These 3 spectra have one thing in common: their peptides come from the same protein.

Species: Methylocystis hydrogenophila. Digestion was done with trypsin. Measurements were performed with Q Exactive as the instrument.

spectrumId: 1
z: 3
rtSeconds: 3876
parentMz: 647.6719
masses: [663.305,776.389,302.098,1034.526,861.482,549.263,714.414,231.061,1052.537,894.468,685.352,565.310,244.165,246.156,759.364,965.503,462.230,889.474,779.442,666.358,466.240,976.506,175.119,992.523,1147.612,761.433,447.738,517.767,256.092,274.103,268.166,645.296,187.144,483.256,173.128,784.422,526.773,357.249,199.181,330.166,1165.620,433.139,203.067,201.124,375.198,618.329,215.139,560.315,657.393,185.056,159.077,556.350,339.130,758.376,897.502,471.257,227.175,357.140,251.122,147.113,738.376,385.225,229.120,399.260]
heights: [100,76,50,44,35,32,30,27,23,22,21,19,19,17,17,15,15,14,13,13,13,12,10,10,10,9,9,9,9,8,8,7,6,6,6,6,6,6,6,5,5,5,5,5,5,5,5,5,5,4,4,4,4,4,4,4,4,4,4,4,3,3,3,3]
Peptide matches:
1. GVTHAVTLDASLLNSSEAR (99%)
Peaks accounted for: 159.077 is internal-AS, 173.128 is internal-VT-CO, 175.119 is y1, 187.144 is internal-TL-CO, 199.181 is internal-LL-CO, 201.124 is internal-VT, 215.139 is internal-TL, 227.175 is internal-LL, 229.120 is internal-LD, 246.156 is y2, 256.092 is internal-DAS-H2O, 274.103 is internal-DAS, 330.166 is internal-TLD, 375.198 is y3, 447.738 is b9++, 462.230 is y4, 466.240 is b5, 483.256 is b10++, 517.767 is b11-H2O++, 526.773 is b11++, 549.263 is y5, 565.310 is b6, 645.296 is y6-H2O, 663.305 is y6, 666.358 is b7, 758.376 is y7-H2O, 759.364 is y7-NH3, 761.433 is b8-H2O, 776.389 is y7, 779.442 is b8, 889.474 is y8, 894.468 is b9, 965.503 is b10, 976.506 is y9, 1034.526 is b11-H2O, 1052.537 is b11, 1147.612 is b12-H2O, 1165.620 is b12
Probably co-isolated: DDAMFGTAQLPK [z=2] - 147.113 is y1, 231.061 is b2, 244.165 is y2, 302.098 is b3, 357.249 is y3, 433.139 is b4, 657.393 is y6, 714.414 is y7, 861.482 is y8, 992.523 is y9

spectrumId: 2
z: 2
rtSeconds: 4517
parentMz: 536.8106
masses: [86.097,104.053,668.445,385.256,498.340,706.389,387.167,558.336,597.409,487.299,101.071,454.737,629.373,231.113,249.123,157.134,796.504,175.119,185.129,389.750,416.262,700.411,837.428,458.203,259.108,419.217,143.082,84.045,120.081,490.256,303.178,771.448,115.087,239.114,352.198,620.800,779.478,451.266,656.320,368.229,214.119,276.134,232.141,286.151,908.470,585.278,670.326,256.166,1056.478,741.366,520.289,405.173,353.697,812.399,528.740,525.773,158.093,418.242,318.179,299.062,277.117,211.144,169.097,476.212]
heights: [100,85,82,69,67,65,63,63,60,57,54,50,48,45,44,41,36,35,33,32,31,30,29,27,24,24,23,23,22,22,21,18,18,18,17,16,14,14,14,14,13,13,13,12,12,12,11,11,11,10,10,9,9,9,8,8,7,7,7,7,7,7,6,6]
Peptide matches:
1. EFQAVLPLR (99%)
Peaks accounted for: 84.045 is imm(E-H2O), 86.097 is imm(L/I), 101.071 is imm(Q), 120.081 is imm(F), 158.093 is y1-NH3, 175.119 is y1, 249.123 is a2, 259.108 is b2-H2O, 277.117 is b2, 368.229 is y3-NH3, 385.256 is y3, 387.167 is b3-H2O, 405.173 is b3, 458.203 is b4-H2O, 476.212 is b4, 498.340 is y4, 597.409 is y5, 668.445 is y6, 779.478 is y7-NH3, 796.504 is y7
Probably co-isolated: THLVSPAMAAAAAIAGR [z=3] - 232.141 is y2, 239.114 is b2, 303.178 is y3, 352.198 is b3, 416.262 is y4, 451.266 is b4, 487.299 is y5, 558.336 is y6, 629.373 is y7, 700.411 is y8, 706.389 is b7, 771.448 is y9, 837.428 is b8, 908.470 is b9

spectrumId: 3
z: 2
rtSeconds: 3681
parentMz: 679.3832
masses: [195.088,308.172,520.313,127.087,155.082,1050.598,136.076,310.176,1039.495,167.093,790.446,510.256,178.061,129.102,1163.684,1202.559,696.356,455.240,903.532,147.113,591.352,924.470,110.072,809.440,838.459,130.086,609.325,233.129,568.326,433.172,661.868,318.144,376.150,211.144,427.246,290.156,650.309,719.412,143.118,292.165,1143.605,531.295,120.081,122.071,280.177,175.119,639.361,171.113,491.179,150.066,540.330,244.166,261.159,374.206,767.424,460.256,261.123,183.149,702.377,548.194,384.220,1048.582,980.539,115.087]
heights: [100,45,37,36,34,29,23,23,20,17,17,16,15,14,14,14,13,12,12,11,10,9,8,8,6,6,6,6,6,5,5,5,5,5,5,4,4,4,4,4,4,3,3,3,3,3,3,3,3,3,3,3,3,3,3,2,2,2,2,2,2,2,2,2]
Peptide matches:
1. GHIFIAQAPLYK (99%)
Peaks accounted for: 110.072 is imm(H), 120.081 is imm(F), 129.102 is y1-H2O, 130.086 is y1-NH3, 136.076 is imm(Y), 147.113 is y1, 167.093 is a2, 183.149 is internal-PL-CO, 195.088 is b2, 211.144 is internal-PL, 261.159 is internal-IF, 280.177 is a3, 292.165 is y2-H2O, 308.172 is b3, 310.176 is y2, 374.206 is internal-PLY, 427.246 is a4, 455.240 is b4, 460.256 is internal-FIAQ, 520.313 is y4, 540.330 is a5, 568.326 is b5, 591.352 is y5, 639.361 is b6, 702.377 is y6-NH3, 719.412 is y6, 767.424 is b7, 790.446 is y7, 838.459 is b8, 903.532 is y8, 1050.598 is y9, 1163.684 is y10

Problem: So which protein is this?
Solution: DNA gyrase subunit B (gyrB, A0ABX6EFU8, Methylocystis rosea).

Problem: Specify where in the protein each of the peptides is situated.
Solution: EFQAVLPLR (455-463), GHIFIAQAPLYK (541-552), GVTHAVTLDASLLNSSEAR (681-699).

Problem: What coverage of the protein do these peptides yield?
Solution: Together they cover 40 out of 815 residues (5%).